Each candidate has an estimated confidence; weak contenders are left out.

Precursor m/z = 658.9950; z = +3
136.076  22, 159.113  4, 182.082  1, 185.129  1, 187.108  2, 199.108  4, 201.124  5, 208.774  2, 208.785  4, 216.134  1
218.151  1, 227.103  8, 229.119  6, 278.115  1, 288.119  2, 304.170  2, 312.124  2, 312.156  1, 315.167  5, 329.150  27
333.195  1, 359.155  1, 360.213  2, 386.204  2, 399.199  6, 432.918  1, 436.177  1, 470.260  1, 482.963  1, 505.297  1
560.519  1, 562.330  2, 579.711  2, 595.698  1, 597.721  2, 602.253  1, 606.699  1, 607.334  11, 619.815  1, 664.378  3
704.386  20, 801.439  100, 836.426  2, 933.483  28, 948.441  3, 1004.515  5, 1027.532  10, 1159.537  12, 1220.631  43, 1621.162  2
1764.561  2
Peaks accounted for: 136.076 -> Y immonium, 199.108 -> internal-PE-CO, 201.124 -> b2, 227.103 -> internal-PE, 278.115 -> internal-YN, 288.119 -> internal-SEA, 304.170 -> y5²⁺, 312.156 -> b3-H2O, 359.155 -> internal-SEAA, 607.334 -> y5, 704.386 -> y6, 801.439 -> y7, 948.441 -> b9, 1027.532 -> y9
Match: ISEAAAQYNPEPPPPRTH
How sure: fairly confident
Not ruled out: n/a
Modifications: none
Formula: C87H131N25O28
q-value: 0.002
Protein match: Calpain small subunit 1 (CAPNS1, P04632)
Measured neutral mass: 1973.963 Da

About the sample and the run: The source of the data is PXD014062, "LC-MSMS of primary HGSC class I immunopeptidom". Organism: Homo sapiens. Conditions of this sample: material: ovarian tumor tissue; clinical group: high-grade serous ovarian carcinoma; extract: MHC class I immunoprecipitated peptides (W6/32). The peptides were analyzed without enzymatic digestion. Data were collected on Q Exactive HF.